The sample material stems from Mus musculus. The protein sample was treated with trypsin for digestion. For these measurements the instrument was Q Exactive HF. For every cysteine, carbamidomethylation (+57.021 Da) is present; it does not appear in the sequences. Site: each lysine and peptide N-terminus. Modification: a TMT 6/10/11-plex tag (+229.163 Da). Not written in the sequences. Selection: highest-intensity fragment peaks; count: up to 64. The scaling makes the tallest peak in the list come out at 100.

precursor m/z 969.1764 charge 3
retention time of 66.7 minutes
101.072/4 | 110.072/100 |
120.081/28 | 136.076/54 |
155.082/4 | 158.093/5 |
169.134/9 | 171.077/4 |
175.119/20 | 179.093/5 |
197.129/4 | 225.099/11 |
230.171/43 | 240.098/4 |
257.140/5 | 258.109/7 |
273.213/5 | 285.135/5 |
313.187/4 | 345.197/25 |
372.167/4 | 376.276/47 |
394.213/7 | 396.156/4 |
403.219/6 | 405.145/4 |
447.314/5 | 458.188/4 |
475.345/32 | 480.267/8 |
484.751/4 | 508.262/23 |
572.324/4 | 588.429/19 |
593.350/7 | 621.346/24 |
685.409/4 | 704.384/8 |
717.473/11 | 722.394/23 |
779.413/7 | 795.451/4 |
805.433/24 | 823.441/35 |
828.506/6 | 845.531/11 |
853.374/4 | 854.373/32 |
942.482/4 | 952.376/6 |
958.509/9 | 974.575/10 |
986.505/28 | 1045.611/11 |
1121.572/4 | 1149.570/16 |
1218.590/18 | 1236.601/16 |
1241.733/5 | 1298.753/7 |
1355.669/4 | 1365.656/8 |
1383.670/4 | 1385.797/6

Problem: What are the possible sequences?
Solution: DYLTTYYSFHSGPVAEQEIVK
Match probability: 99%
Close rivals: none

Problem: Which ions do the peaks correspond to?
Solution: 101.07 = Imm-Q, 110.07 = Imm-H, 120.08 = Imm-F, 136.08 = Imm-Y, 155.08 = int GP, 169.13 = int PV-28, 197.13 = int PV, 225.10 = int HS, 230.17 = tag ion, 240.10 = int EQ-18, 257.14 = int FH-28, 258.11 = int EQ, 285.14 = int FH, 345.20 = b1, 372.17 = int SFH, 376.28 = y1, 458.19 = int AEQE, 475.35 = y2, 480.27 = a2, 508.26 = b2, 588.43 = y3, 593.35 = a3, 621.35 = b3, 704.38 = b4-18, 717.47 = y4, 722.39 = b4, 795.45 = a5, 805.43 = b5-18, 823.44 = b5, 828.51 = y5-17, 845.53 = y5, 958.51 = a6, 974.58 = y6, 986.51 = b6, 1045.61 = y7, 1121.57 = a7, 1149.57 = b7, 1218.59 = b8-18, 1236.60 = b8, 1241.73 = y9, 1298.75 = y10, 1355.67 = a9, 1365.66 = b9-18, 1383.67 = b9, 1385.80 = y11

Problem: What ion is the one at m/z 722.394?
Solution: mz=722.394; ion=b4; description=the first 4 residues (DYLT), charge 1+

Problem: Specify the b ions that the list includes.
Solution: b1, b2, b3, b4, b5, b6, b7, b8 and b9.